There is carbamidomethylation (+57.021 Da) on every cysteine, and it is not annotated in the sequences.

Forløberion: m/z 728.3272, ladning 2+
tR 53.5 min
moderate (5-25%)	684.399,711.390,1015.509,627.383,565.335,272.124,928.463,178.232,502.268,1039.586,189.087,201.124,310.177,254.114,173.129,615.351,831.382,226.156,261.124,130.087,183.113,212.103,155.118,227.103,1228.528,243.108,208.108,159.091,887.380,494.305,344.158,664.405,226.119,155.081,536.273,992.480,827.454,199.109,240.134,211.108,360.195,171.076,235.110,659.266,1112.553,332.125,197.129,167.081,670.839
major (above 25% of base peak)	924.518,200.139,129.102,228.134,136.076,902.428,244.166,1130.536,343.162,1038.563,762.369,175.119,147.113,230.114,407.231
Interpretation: NLDLAS[+79.9663]PEEYPK
Chance of being right: 99%
Matched intensity: 44%
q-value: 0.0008
From protein: Protein PALS1 (Pals1, Q9JLB2)
Protein positions: 20-31
Species: Mus musculus
Observed mass: 1454.640 Da
Stretches of unproven order: N1-L2, L4-S6, P7-E8
Matched peaks:
ion	m/z
y1	147.113
y2	244.166
y3	407.231
y4	536.273
y6	762.369
y10	1228.528
b2	228.134
b3	343.162
y1-H2O	129.102
y1-NH3	130.087
y2-H2O	226.156
y7-H3PO4	831.382
y8-H3PO4	902.428
y9-H3PO4	1015.509
y10-H3PO4	1130.536
b2-NH3	211.108
a2	200.139
imm. Y	136.076

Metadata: The sample material stems from Mus musculus. Sample details: strain: C57; material: sensorimotor cortex homogenate; treatment: monomeric alpha-synuclein (control); time: 3 months post-injection; extract: phosphopeptide enrichment (PolyMAC). Digested with trypsin. Acquisition: HCD on Orbitrap Fusion Lumos.